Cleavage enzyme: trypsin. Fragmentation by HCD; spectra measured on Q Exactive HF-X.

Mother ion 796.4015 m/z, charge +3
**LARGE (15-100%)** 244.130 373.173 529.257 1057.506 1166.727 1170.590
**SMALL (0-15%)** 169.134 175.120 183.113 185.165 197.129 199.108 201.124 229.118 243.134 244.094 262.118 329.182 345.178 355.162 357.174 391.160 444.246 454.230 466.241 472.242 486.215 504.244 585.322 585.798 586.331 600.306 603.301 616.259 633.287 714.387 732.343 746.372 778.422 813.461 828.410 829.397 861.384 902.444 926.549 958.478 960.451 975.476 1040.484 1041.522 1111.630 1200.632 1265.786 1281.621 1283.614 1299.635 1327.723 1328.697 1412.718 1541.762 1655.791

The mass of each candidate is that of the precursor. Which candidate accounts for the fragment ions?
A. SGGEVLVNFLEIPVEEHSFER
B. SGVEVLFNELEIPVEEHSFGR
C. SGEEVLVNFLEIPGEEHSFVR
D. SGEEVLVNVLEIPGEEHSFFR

B
Per candidate, the matched b and y ions number 1 for A, 21 for B, 10 for C and 2 for D.

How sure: very high, 99%
Peak labels: 169.134 = internal-PV-CO, 175.120 = y1, 197.129 = internal-PV, 201.124 = internal-VE-CO, 229.118 = internal-VE, 243.134 = internal-EL, 244.094 = internal-NE, 244.130 = b3, 262.118 = internal-FN, 345.178 = a4, 355.162 = b4-H2O, 373.173 = b4, 391.160 = internal-FNE, 444.246 = a5, 454.230 = b5-H2O, 466.241 = y4, 472.242 = b5, 504.244 = internal-LFNE, 529.257 = y9²⁺, 585.322 = b6, 585.798 = y10²⁺, 603.301 = y5, 714.387 = b7-H2O, 732.343 = y6, 828.410 = y14²⁺, 829.397 = b8-NH3, 861.384 = y7, 958.478 = y16²⁺, 960.451 = y8, 975.476 = b9, 1040.484 = y9-NH3, 1057.506 = y9, 1170.590 = y10, 1281.621 = y11-H2O, 1299.635 = y11, 1412.718 = y12, 1541.762 = y13, 1655.791 = y14